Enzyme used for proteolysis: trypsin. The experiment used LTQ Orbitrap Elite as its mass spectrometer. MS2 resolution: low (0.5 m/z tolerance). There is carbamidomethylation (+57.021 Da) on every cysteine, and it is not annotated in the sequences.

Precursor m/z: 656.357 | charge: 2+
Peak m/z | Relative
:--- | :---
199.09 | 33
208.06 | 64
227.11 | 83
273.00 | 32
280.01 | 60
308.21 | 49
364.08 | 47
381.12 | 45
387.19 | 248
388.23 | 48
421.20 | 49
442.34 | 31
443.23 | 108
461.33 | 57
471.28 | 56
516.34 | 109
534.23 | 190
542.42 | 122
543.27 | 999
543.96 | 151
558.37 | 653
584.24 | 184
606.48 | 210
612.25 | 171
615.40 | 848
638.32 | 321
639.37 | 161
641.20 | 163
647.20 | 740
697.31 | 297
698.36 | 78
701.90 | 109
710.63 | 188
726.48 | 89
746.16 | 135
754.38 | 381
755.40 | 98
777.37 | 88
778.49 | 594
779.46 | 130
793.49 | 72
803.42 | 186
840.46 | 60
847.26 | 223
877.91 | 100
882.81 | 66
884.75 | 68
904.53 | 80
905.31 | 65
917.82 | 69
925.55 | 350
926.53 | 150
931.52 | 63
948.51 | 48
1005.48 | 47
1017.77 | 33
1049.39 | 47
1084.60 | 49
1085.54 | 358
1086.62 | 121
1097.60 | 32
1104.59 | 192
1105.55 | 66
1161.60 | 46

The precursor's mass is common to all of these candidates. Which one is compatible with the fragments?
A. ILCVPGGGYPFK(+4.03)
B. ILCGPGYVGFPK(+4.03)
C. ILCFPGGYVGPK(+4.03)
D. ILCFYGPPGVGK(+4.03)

(D)

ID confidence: near certain
Identified fragments:
208.06: y2
461.33: y5
558.37: y6
615.40: y7
308.21: y7 2+
778.49: y8
925.55: y9
1085.54: y10
543.27: y10 2+
227.11: b2
387.19: b3
534.23: b4
697.31: b5
754.38: b6
948.51: b8
1005.48: b9
1104.59: b10
1161.60: b11
443.23: y5-H2O
516.34: b4-H2O
199.09: a2
647.20: precursor-H2O 2+
388.23: b3 iso1
698.36: b5 iso1
755.40: b6 iso1
779.46: y8 iso1
926.53: y9 iso1
1086.62: y10 iso1
1105.55: b10 iso1